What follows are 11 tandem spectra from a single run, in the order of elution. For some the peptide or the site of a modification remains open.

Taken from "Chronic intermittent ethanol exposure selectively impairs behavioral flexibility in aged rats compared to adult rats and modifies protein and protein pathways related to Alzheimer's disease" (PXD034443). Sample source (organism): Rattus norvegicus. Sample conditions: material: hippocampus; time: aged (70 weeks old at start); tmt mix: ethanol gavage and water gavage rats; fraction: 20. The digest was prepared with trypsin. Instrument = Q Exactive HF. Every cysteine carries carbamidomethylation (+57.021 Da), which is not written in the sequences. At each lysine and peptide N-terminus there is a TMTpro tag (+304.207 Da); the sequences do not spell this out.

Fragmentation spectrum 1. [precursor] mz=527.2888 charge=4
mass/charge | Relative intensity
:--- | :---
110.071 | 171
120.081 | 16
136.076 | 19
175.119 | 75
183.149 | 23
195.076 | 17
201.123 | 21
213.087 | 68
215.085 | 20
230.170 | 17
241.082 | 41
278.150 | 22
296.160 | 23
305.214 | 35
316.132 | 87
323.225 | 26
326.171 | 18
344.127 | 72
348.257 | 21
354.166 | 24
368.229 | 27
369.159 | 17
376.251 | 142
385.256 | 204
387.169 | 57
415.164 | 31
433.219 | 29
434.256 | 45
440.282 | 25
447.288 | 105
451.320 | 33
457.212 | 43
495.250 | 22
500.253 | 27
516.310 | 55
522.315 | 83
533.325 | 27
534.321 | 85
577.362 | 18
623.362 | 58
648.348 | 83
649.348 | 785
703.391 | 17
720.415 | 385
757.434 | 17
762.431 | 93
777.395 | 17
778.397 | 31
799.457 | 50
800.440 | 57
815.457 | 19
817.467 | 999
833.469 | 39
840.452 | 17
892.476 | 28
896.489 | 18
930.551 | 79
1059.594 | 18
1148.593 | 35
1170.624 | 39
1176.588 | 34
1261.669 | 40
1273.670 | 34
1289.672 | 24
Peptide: AASDIAMT(-h2o)ELPPTHPIR
Estimated confidence: 85%
Formula: C87[13C]7H153N23[15N]2O27S
Calculated monoisotopic mass: 2105.1264 Da
Intensity explained: 84%
Cleavages seen: 14 of 16
Source protein: 14-3-3 protein epsilon (Ywhae, P62260)
Protein positions: 154-170
What each peak is:
110.07,Imm-H
175.12,y1
195.08,internal T(-h2o)E-H2O
213.09,internal T(-h2o)E
215.09,internal MT(-h2o)
278.15,internal PPT-H2O
296.16,internal PPT
305.21,intact tag
326.17,internal T(-h2o)EL
344.13,internal MT(-h2o)E
348.26,a1
368.23,y3-NH3
376.25,b1
385.26,y3
415.16,internal AMT(-h2o)E
433.22,internal PPTH
447.29,b2
457.21,internal MT(-h2o)EL
516.31,b3-H2O
522.32,y4
534.32,b3
623.36,y5
649.35,b4
703.39,y6-NH3
720.42,y6
762.43,b5
778.40,y14-NH3++
799.46,y7-H2O
800.44,y7-NH3
815.46,b6-H2O
817.47,y7
833.47,b6
930.55,y8
1059.59,y9
1148.59,a9
1176.59,b9
1261.67,a10
1273.67,y11
1289.67,b10

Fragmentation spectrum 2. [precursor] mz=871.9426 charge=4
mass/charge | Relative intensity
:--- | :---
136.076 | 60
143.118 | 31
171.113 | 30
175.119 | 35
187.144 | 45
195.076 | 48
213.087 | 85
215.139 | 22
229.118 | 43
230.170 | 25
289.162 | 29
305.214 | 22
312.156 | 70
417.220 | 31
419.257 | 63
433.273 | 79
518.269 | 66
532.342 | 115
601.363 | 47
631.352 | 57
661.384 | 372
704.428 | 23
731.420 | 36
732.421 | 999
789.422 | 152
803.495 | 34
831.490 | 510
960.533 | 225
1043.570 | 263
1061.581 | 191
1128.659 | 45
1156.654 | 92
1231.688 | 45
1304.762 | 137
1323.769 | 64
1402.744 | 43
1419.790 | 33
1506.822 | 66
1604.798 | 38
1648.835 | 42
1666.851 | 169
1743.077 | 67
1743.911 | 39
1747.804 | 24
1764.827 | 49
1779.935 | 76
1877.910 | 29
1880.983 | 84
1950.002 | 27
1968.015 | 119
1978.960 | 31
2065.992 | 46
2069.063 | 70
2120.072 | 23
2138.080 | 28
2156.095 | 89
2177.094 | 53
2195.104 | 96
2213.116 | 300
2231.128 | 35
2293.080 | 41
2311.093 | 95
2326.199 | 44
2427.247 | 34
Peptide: NLEAVETLGSTSTICSDKT(ph)GTLTQNR
Estimated confidence: 90%
Competing matches: NLEAVETLGSTSTICS(ph)DKTGTLTQNR (prob. 5%)
Too few site-determining ions to place the modification firmly.
Formula: C129[13C]14H245N36[15N]4O55PS
Calculated monoisotopic mass: 3483.7413 Da
Intensity explained: 79%
Cleavages seen: 21 of 25
What each peak is under the best match:
143.12,internal AV-CO
171.11,internal AV
175.12,y1
187.14,internal TL-CO
215.14,internal TL
229.12,internal VE
289.16,y2
305.21,intact tag
417.22,y3
419.26,b1
518.27,y4
532.34,b2
631.35,y5
661.38,b3
704.43,a4
732.42,b4
789.42,y7
803.50,a5
831.49,b5
960.53,b6
1043.57,b7-H2O
1061.58,b7
1156.65,b8-H2O
1231.69,b9
1304.76,y9-H3PO4
1402.74,y9
1604.80,y11
1666.85,y12-H3PO4
1747.80,y12-NH3
1764.83,y12
1779.94,y13-H3PO4
1877.91,y13
1978.96,y14
2065.99,y15
2069.06,y16-H3PO4
2156.10,y17-H3PO4
2213.12,y18-H3PO4
2293.08,y18-H2O
2311.09,y18
2326.20,y19-H3PO4
2427.25,y20-H3PO4

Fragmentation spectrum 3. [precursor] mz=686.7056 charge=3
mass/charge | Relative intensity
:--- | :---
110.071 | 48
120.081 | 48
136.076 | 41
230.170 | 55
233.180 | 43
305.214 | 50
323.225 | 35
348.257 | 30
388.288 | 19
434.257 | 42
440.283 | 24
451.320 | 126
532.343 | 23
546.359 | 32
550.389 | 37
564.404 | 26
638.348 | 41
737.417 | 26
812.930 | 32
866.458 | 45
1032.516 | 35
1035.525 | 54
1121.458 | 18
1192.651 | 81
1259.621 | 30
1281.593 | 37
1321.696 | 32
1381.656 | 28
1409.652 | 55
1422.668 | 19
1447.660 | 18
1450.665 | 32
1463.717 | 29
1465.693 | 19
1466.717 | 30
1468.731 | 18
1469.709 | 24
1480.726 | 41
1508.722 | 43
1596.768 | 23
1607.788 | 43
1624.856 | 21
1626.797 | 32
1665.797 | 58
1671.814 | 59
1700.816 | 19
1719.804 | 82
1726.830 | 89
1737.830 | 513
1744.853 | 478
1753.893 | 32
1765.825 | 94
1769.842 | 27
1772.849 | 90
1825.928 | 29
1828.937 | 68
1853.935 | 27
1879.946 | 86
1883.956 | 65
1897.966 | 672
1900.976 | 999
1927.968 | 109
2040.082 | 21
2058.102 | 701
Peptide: EGFVEYTEQVVK with a sodium ion in place of a proton (+21.982 Da); the site is not settled
Estimated confidence: 40%
What each peak is:
120.08,Imm-F
136.08,Imm-Y
305.21,intact tag
434.26,b1
451.32,y1
550.39,y2
638.35,b3
737.42,b4
812.93,y11++
866.46,b5
1192.65,y7
1281.59,b8
1321.70,y8
1381.66,a9
1409.65,b9
1480.73,a10
1508.72,b10
1607.79,b11
1624.86,y11
2058.10,prec

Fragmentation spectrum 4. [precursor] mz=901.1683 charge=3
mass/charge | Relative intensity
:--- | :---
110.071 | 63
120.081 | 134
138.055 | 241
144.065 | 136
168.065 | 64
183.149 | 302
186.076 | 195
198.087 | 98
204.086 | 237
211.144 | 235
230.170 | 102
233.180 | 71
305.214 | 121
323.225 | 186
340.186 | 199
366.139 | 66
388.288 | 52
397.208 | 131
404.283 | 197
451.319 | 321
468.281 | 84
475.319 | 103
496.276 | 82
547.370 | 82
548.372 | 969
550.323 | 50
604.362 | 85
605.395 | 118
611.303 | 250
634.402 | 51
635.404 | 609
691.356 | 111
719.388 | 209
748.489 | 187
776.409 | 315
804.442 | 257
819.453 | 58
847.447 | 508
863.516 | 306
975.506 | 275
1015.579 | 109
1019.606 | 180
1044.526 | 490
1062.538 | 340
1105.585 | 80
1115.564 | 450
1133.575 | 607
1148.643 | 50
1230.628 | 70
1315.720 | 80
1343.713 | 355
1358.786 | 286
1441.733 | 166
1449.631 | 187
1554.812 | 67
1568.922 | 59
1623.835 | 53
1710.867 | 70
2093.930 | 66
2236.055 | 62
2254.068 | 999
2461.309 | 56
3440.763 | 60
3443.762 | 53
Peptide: VAEN(deam)GAQSAPLPLEGVDISPK
Estimated confidence: 99%
Formula: C107[13C]14H199N25[15N]4O39
Calculated monoisotopic mass: 2700.4831 Da
Intensity explained: 67%
Cleavages seen: 18 of 20
Source protein: Peptidyl-prolyl cis-trans isomerase FKBP4 (Fkbp4, Q9QVC8)
Protein positions: 8-28
What each peak is:
183.15,internal PL-CO
211.14,internal PL
305.21,intact tag
340.19,internal PLE
397.21,internal PLEG
404.28,b1
451.32,y1
475.32,b2
496.28,internal PLEGV
548.37,y2
550.32,internal PLPLE
604.36,b3
611.30,internal PLEGVD
635.40,y3
719.39,b4
748.49,y4
776.41,b5
819.45,a6
847.45,b6
863.52,y5
975.51,b7
1019.61,y7
1044.53,b8-H2O
1062.54,b8
1105.59,y19-NH3++
1115.56,b9-H2O
1133.58,b9
1148.64,y8
1230.63,b10
1315.72,a11
1343.71,b11
1358.79,y10
1568.92,y12

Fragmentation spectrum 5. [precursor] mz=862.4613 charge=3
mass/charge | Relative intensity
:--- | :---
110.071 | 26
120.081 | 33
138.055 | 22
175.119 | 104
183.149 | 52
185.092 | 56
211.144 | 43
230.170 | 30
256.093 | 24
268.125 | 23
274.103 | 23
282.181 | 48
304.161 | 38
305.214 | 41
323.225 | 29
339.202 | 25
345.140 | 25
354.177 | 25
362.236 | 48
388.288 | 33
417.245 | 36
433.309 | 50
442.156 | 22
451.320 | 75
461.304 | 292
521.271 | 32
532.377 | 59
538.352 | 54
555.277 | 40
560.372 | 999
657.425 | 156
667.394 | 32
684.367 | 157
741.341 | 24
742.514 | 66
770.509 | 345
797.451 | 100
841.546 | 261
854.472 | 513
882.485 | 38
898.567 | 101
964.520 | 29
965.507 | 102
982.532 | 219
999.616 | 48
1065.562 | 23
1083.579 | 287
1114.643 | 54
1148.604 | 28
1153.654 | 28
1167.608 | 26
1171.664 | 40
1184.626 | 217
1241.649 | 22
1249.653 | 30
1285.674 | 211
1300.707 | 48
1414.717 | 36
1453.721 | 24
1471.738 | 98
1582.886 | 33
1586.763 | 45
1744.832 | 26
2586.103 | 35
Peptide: GVVPLAGTDGETTTQGLD(-h2o)GLLER
Estimated confidence: 85%
Formula: C105[13C]7H186N28[15N]2O39
Calculated monoisotopic mass: 2584.3669 Da
Intensity explained: 88%
Cleavages seen: 20 of 22
Source protein: Fructose-bisphosphate aldolase C (Aldoc, P09117)
Protein positions: 112-134
What each peak is:
175.12,y1
183.15,internal PL-CO
211.14,internal PL
256.09,internal GTD-H2O
274.10,internal GTD
282.18,internal PLA
304.16,y2
305.21,intact tag
339.20,internal PLAG
345.14,internal AGTD
362.24,b1
417.25,y3
433.31,a2
461.30,b2
532.38,a3
555.28,internal PLAGTD
560.37,b3
657.43,b4
684.37,y6
742.51,a5
770.51,b5
797.45,y7
841.55,b6
854.47,y8
898.57,b7
964.52,y9-H2O
965.51,y9-NH3
982.53,y9
999.62,b8
1065.56,y10-H2O
1083.58,y10
1114.64,b9
1153.65,b10-H2O
1167.61,y11-NH3
1171.66,b10
1184.63,y11
1285.67,y12
1300.71,b11
1414.72,y13
1453.72,y14-H2O
1471.74,y14
1586.76,y15
1744.83,y17

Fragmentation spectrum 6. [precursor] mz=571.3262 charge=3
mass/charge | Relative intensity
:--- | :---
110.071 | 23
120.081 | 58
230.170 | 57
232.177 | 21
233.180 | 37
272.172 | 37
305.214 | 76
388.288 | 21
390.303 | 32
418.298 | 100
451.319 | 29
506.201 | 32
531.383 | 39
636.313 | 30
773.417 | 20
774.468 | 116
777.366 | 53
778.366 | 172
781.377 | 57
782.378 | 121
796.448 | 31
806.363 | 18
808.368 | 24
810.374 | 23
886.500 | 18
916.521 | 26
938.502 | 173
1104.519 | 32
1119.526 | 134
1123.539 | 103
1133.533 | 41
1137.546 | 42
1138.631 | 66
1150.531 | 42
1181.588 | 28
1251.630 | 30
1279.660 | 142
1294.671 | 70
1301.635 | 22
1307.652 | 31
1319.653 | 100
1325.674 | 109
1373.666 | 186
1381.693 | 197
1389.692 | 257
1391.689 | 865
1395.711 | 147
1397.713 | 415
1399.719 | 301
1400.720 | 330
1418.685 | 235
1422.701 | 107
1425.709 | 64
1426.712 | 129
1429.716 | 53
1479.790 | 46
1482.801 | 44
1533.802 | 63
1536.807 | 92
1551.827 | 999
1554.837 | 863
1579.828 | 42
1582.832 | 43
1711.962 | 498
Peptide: no peptide assigned

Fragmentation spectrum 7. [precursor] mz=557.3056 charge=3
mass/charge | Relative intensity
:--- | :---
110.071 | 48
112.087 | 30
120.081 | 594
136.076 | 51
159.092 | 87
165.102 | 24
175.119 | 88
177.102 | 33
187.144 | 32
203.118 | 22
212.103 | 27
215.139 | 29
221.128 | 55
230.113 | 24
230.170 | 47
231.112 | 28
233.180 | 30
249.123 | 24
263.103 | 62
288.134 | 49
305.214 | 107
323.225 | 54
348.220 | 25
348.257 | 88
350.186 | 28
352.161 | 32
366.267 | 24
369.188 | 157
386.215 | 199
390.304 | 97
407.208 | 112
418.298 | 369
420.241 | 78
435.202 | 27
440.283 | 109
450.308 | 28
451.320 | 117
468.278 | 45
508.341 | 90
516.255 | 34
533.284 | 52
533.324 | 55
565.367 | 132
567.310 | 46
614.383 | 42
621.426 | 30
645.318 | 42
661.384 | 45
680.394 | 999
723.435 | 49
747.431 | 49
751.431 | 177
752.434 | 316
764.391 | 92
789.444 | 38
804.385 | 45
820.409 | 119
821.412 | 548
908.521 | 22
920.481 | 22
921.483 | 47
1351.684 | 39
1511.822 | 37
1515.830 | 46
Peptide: IFDAVGFT(-h2o)FPNR
Estimated confidence: 85%
Formula: C74[13C]7H117N17[15N]2O19
Calculated monoisotopic mass: 1668.8949 Da
Intensity explained: 54%
Cleavages seen: 8 of 11
Source protein: Neurochondrin (Ncdn, O35095)
Protein positions: 76-87
What each peak is:
112.09,Imm-R-NH3
120.08,Imm-F
175.12,y1
203.12,internal FT(-h2o)-CO
212.10,internal PN
231.11,internal FT(-h2o)
263.10,internal FD
288.13,internal GFT(-h2o)
305.21,intact tag
369.19,y3-NH3
386.22,y3
390.30,a1
418.30,b1
435.20,internal GFT(-h2o)F
516.26,y4-NH3
533.28,y4
565.37,b2
680.39,b3
723.44,a4
751.43,b4
820.41,y7

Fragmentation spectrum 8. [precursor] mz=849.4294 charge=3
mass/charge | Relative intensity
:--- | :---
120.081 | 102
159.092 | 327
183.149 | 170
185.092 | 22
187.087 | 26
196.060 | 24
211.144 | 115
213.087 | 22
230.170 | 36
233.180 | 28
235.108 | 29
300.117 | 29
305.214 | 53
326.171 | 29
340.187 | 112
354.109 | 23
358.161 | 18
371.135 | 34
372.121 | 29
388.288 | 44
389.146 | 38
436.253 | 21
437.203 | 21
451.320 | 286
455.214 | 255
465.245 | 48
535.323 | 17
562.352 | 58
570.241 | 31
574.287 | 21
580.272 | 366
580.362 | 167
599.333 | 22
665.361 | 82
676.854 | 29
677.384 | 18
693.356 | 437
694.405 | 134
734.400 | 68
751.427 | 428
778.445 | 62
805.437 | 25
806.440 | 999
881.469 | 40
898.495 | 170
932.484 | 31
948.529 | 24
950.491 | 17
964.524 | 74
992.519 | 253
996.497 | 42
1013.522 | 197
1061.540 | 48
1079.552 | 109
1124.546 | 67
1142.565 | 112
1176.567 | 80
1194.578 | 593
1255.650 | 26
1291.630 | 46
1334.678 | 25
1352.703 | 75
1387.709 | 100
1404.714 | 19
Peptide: CDILWSDPLEDFGNEK
Estimated confidence: 99%
Formula: C101[13C]14H174N22[15N]4O36S
Calculated monoisotopic mass: 2545.2656 Da
Intensity explained: 92%
Cleavages seen: 15 of 15
Source protein: Protein phosphatase 3 catalytic subunit alpha (Ppp3ca, P63329)
Protein positions: 228-243
What each peak is:
120.08,Imm-F
159.09,Imm-W
183.15,internal PL-CO
185.09,internal DP-CO
211.14,internal PL
213.09,internal DP
300.12,internal SDP
305.21,intact tag
326.17,internal DPL
340.19,internal PLE
358.16,internal LED
371.14,internal WSD-H2O
389.15,internal WSD
451.32,y1
455.21,internal DPLE
465.25,b1
562.35,y2-H2O
580.27,b2
580.36,y2
665.36,a3
676.85,y9++
677.38,y3-NH3
693.36,b3
694.41,y3
734.40,y4-NH3
751.43,y4
778.45,a4
806.44,b4
881.47,y5-NH3
898.50,y5
964.52,a5
992.52,b5
996.50,y6-NH3
1013.52,y6
1061.54,b6-H2O
1079.55,b6
1124.55,y7-H2O
1142.57,y7
1176.57,b7-H2O
1194.58,b7
1255.65,y8
1291.63,b8
1352.70,y9
1404.71,b9

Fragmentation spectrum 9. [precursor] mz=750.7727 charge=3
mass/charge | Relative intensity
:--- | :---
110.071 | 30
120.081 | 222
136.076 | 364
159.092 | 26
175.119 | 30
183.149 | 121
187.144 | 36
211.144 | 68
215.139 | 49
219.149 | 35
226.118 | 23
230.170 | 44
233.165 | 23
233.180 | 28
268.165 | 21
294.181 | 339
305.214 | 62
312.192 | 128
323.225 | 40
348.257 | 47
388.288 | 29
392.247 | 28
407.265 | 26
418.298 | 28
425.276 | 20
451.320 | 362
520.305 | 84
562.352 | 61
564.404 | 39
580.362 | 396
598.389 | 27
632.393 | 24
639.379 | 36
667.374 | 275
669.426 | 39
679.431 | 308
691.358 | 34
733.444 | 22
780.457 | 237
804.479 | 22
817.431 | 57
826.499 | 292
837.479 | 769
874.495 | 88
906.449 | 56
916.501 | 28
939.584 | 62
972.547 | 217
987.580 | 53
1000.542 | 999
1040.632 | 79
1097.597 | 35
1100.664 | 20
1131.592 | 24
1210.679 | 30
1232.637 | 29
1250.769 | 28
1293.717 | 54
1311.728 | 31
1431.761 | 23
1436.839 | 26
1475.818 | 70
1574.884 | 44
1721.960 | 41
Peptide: SQFIGYPITLFVEK
Estimated confidence: 99%
Formula: C96[13C]14H170N18[15N]4O27
Calculated monoisotopic mass: 2249.2957 Da
Intensity explained: 83%
Cleavages seen: 13 of 13
What each peak is:
120.08,Imm-F
136.08,Imm-Y
183.15,internal PI-CO
187.14,internal IT-CO
211.14,internal PI
215.14,internal IT
294.18,internal PIT-H2O
305.21,intact tag
312.19,internal PIT
392.25,b1
425.28,internal PITL
451.32,y1
520.31,b2
562.35,y2-H2O
580.36,y2
639.38,a3
667.37,b3
679.43,y3
780.46,b4
826.50,y4
837.48,b5
939.58,y5
972.55,a6
1000.54,b6
1040.63,y6
1097.60,b7
1210.68,b8
1250.77,y8
1293.72,b9-H2O
1311.73,b9

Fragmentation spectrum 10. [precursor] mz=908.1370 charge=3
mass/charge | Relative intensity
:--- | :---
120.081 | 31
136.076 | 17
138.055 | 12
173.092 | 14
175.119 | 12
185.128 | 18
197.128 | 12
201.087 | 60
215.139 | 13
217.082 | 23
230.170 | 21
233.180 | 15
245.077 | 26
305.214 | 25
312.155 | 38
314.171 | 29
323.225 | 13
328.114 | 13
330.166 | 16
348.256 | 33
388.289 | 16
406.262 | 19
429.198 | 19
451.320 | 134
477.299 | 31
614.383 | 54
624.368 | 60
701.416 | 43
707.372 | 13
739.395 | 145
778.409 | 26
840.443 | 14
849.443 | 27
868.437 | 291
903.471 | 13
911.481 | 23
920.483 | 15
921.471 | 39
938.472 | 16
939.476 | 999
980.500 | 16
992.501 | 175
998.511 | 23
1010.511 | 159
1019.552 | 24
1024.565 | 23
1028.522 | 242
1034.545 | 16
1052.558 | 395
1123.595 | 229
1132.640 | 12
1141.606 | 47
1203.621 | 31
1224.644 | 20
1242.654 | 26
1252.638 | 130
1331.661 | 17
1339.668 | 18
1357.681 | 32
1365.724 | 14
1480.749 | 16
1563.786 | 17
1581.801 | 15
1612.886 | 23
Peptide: TAFDEAIAELDTLS(-h2o)EESYK
Estimated confidence: 35%
Competing matches: TAFDEAIAELDTLSE(-h2o)ESYK (prob. 25%); TAFDEAIAELDTLSEE(-h2o)SYK (prob. 25%)
Too few site-determining ions to place the modification firmly.
Source protein: 14-3-3 protein zeta/delta (Ywhaz, P63102)
Protein positions: 194-212
What each peak is under the best match:
120.08,Imm-F
136.08,Imm-Y
173.09,internal EA-CO
185.13,internal AI
197.13,internal TL-H2O
201.09,internal EA
215.14,internal TL
217.08,internal DT
245.08,internal DE
305.21,intact tag
312.16,internal LS(-h2o)E
314.17,internal EAI
328.11,internal S(-h2o)EE
330.17,internal LDT
406.26,b1
429.20,internal DEAI
451.32,y1
477.30,b2
614.38,y2
624.37,b3
701.42,y3
739.40,b4
840.44,a5
868.44,b5
911.48,a6
921.47,b6-H2O
939.48,b6
992.50,y15++
1010.51,y6-H2O
1024.57,a7
1028.52,y6
1034.55,b7-H2O
1052.56,b7
1123.60,b8
1141.61,y7
1224.64,y8-H2O
1242.65,y8
1252.64,b9
1339.67,y9-H2O
1357.68,y9
1365.72,b10
1480.75,b11
1563.79,b12-H2O
1581.80,b12

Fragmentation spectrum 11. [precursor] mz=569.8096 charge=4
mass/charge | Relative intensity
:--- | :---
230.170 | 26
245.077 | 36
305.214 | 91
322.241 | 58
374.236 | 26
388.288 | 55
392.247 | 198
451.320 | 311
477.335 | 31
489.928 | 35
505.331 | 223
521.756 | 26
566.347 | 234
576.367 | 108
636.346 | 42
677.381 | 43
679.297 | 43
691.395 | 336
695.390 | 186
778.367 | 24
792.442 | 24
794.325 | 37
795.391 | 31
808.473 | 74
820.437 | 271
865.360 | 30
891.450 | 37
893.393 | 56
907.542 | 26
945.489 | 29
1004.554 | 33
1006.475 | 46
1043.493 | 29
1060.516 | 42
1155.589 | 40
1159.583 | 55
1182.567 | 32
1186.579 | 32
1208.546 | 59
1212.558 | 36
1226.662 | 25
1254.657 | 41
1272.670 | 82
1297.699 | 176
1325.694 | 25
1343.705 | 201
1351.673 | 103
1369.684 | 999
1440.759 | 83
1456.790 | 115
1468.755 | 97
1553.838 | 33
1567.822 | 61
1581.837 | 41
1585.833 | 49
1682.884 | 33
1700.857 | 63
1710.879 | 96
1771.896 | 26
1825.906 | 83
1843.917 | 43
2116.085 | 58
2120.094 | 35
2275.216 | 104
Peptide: SLADELALVDVLEDK and a calcium ion in place of two protons (+37.947 Da), position not fixed by the fragments
Estimated confidence: 90%
Source protein: L-lactate dehydrogenase B chain (Ldhb, P42123)
Protein positions: 44-58
What each peak is:
245.08,internal DE
305.21,intact tag
392.25,b1
451.32,y1
477.34,a2
505.33,b2
521.76,y6-H2O++
566.35,y2
576.37,b3
677.38,y3-H2O
691.40,b4
695.39,y3
792.44,a5
808.47,y4
820.44,b5
907.54,y5
1004.55,b7
1043.49,y6-NH3
1060.52,y6
1159.58,y7
1254.66,y8-H2O
1272.67,y8
1325.69,y9-H2O
1343.71,y9
1351.67,b10-H2O
1369.68,b10
1440.76,a11
1456.79,y10
1468.76,b11
1553.84,a12
1567.82,y11-H2O
1581.84,b12
1585.83,y11
1682.88,a13
1700.86,y12
1710.88,b13
1771.90,y13
1825.91,b14